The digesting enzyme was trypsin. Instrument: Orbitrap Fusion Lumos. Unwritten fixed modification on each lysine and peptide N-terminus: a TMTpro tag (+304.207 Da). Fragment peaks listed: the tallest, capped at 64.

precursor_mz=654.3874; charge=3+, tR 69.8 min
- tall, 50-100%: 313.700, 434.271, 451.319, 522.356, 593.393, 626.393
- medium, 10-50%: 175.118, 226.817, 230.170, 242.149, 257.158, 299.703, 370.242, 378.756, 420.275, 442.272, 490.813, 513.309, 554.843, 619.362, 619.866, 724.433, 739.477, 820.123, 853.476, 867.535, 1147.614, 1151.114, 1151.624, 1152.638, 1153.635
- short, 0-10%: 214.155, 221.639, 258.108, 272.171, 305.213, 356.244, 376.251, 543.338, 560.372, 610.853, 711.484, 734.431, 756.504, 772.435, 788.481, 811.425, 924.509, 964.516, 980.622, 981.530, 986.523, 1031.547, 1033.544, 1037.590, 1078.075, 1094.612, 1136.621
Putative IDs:
#1 HALLQIQEMAAK (confidence 99%)
PTMs: only the fixed ones | Elemental formula: C75[13C]14H151N19[15N]4O23S | Calculated mass: 1960.1425 Da | Error: -1.1 ppm | Bonds covered: 11 of 11 | Precursor neutral mass: 1960.140 Da | Order taken from the database: none
Fragment assignments:
internal LQ-CO 214.155
b1(2+) 221.639
internal LQ 242.149
b2(2+) 257.158
internal QE 258.108
intact tag 305.213
b3(2+) 313.700
b4(2+) 370.242
b5(2+) 434.271
b1 442.272
y1 451.319
b6(2+) 490.813
b2 513.309
y2 522.356
b7(2+) 554.843
y3 593.393
b8-NH3(2+) 610.853
b8(2+) 619.362
b8(2+) iso1 619.866
b3 626.393
a4 711.484
y4 724.433
b4 739.477
y5 853.476
b5 867.535
y6-NH3 964.516
b6 980.622
y6 981.530
y7 1094.612